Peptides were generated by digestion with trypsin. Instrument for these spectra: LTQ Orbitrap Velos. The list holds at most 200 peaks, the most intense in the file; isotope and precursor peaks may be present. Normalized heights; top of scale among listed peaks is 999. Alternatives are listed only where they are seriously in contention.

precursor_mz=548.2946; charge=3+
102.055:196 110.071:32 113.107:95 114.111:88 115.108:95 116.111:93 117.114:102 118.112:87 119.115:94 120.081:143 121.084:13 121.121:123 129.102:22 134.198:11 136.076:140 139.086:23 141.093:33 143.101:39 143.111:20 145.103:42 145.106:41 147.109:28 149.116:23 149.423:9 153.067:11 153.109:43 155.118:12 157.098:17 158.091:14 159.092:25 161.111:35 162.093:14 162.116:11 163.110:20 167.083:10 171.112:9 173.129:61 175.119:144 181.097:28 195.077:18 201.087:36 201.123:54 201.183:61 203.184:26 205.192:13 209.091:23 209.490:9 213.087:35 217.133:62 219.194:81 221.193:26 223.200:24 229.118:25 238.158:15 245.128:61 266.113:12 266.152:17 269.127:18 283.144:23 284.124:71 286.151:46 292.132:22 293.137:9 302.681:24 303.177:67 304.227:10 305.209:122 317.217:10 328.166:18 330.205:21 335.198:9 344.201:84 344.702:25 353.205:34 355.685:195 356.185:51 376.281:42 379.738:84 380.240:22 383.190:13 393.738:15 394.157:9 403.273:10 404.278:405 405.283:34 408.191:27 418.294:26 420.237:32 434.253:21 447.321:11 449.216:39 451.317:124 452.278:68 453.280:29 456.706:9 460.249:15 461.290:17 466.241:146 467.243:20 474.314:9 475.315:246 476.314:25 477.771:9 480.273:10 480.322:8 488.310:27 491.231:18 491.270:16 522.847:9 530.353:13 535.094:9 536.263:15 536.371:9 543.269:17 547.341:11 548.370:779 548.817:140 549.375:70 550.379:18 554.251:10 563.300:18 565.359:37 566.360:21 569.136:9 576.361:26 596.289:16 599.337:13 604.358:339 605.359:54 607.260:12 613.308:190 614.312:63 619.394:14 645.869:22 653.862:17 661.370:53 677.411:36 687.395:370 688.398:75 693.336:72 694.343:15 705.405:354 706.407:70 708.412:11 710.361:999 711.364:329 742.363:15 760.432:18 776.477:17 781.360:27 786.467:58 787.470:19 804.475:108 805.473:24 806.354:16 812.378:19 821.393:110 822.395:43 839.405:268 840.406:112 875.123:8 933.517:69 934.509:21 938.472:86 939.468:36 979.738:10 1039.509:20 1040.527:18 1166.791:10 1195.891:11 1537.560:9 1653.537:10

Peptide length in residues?
It has 11 residues.

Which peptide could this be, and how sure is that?
[+304.2054]-VAETVEPFYQR
Certainty: near certain, 99%

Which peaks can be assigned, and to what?
102.055 imm E | 113.107 reporter ion | 114.111 reporter ion | 115.108 reporter ion | 116.111 reporter ion | 117.114 reporter ion | 118.112 reporter ion | 119.115 reporter ion | 121.121 reporter ion | 136.076 imm Y | 158.091 y1-NH3 | 173.129 int(TV-CO) | 175.119 y1 | 201.087 int(AE) | 201.123 int(TV) | 217.133 int(PF-CO) | 229.118 int(VE) | 245.128 int(PF) | 286.151 y2-NH3 | 303.177 y2 | 355.685 y5^2 | 356.185 y5^2 iso1 | 376.281 a1 | 404.278 b1 | 405.283 b1 iso1 | 408.191 int(PFY) | 447.321 a2 | 449.216 y3-NH3 | 466.241 y3 | 467.243 y3 iso1 | 475.315 b2 | 476.314 b2 iso1 | 576.361 a3 | 596.289 y4-NH3 | 604.358 b3 | 605.359 b3 iso1 | 613.308 y4 | 614.312 y4 iso1 | 677.411 a4 | 687.395 b4-H2O | 688.398 b4-H2O iso1 | 693.336 y5-NH3 | 694.343 y5-NH3 iso1 | 705.405 b4 | 706.407 b4 iso1 | 710.361 y5 | 711.364 y5 iso1 | 776.477 a5 | 786.467 b5-H2O | 787.470 b5-H2O iso1 | 804.475 b5 | 805.473 b5 iso1 | 821.393 y6-H2O | 822.395 y6-H2O iso1 | 839.405 y6 | 840.406 y6 iso1 | 933.517 b6 | 938.472 y7 | 939.468 y7 iso1 | 1039.509 y8

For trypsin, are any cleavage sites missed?
There are none.

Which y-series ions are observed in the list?
y1, y2, y3, y4, y5, y6, y7 and y8.